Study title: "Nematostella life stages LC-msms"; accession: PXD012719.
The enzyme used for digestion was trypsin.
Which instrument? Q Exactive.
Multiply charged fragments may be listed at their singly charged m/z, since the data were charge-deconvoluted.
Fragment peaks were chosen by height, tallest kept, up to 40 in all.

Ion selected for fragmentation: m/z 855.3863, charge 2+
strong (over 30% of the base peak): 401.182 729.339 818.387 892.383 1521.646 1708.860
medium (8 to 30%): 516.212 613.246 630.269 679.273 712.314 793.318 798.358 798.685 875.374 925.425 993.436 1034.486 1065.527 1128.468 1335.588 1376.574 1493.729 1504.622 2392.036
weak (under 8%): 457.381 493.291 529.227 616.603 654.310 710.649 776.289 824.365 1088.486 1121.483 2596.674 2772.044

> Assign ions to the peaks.
- 818.387: y8
- 401.182: b3
- 516.212: b4
- 679.273: b5
- 793.318: b6
- 892.383: b7
- 993.436: b8
- 1335.588: b11
- 1521.646: b13
- 776.289: b6-NH3
- 1504.622: b13-NH3

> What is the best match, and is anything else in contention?
DWVDYNVTDNLGEVA
Conf.: confident